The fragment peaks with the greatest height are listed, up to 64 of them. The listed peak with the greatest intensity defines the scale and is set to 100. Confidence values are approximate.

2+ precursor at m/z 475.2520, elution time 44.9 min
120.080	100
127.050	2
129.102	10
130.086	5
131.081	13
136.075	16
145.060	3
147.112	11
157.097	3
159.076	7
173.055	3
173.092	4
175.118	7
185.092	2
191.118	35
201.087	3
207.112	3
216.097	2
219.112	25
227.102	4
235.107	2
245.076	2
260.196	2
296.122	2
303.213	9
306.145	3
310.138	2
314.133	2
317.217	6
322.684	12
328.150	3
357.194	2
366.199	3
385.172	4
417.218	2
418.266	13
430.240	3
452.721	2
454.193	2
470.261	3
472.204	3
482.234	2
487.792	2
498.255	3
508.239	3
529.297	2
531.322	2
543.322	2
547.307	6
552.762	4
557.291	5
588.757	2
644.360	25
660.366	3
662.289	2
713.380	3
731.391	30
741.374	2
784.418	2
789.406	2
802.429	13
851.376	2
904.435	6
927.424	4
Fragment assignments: 147.11 y1+ | 260.20 y2+ | 317.22 y3+ | 418.27 y4+ | 547.31 y5+ | 644.36 y6+ | 322.68 y6++ | 731.39 y7+ | 366.20 y7++ | 802.43 y8+ | 219.11 b2+ | 306.15 b3+ | 129.10 y1-H2O+ | 130.09 y1-NH3+ | 529.30 y5-H2O+ | 713.38 y7-H2O+ | 357.19 y7-H2O++ | 784.42 y8-H2O+ | 191.12 a2+ | 131.08 internal AS-CO | 157.10 internal SP-CO | 159.08 internal AS | 185.09 internal SP | 227.10 internal PE | 296.12 internal SPE-H2O | 310.14 internal PET-H2O | 314.13 internal SPE | 328.15 internal PET | 385.17 internal ASPE | 498.26 internal PETGI | 120.08 immonium F
Assignment: FASPETGIK
ID confidence: secure
Mods: none; Theoretical neutral mass: 948.4916 Da; Matched intensity: 76%; Cleavages seen: 8 of 8; Neutral mass: 948.489 Da

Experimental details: The sample was obtained from Marchantia polymorpha. Proteins were proteolysed with trypsin. Instrument: Orbitrap Exploris 480; fragmentation: HCD.